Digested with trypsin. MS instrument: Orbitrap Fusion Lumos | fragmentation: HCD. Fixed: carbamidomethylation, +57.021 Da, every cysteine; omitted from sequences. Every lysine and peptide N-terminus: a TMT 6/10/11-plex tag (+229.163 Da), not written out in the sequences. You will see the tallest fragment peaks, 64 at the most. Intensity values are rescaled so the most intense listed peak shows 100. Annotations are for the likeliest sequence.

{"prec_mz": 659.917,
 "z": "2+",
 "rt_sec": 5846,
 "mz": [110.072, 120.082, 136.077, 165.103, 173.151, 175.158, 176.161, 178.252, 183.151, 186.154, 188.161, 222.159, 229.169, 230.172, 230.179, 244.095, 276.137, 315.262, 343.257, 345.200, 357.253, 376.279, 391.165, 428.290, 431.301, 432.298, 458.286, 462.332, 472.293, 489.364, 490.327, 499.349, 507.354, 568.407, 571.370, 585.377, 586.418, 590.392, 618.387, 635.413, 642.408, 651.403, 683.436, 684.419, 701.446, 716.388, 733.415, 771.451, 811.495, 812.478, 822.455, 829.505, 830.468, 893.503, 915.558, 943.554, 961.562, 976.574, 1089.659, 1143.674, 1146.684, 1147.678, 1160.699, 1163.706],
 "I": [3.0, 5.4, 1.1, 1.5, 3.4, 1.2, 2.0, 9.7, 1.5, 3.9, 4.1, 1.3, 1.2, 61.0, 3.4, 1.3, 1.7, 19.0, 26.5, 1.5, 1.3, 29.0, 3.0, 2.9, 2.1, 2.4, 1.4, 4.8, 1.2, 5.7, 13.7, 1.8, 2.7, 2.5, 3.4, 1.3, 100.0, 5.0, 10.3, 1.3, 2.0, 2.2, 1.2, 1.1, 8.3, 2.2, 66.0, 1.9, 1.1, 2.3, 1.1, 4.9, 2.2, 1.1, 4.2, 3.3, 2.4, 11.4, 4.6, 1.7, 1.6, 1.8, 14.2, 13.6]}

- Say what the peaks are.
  [(376.279, "y1 +K"), (489.364, "y2 +L"), (586.418, "y3 +P"), (701.446, "y4 +D"), (829.505, "y5 +Q"), (976.574, "y6 +F"), (343.257, "b1 +L"), (490.327, "b2 +F"), (618.387, "b3 +Q"), (733.415, "b4 +D"), (830.468, "b5 +P"), (943.554, "b6 +L"), (568.407, "y3-H2O"), (683.436, "y4-H2O"), (684.419, "y4-NH3"), (811.495, "y5-H2O"), (812.478, "y5-NH3"), (716.388, "b4-NH3"), (315.262, "a1"), (462.332, "a2"), (590.392, "a3"), (915.558, "a6"), (651.403, "parent-NH3++"), (244.095, "internal QD"), (276.137, "internal FQ"), (391.165, "internal FQD"), (120.082, "immonium F"), (230.172, "intact tag")]

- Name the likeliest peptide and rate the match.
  {"LFQDPLK": "secure"}

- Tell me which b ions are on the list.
  b1, b2, b3, b4, b5 and b6.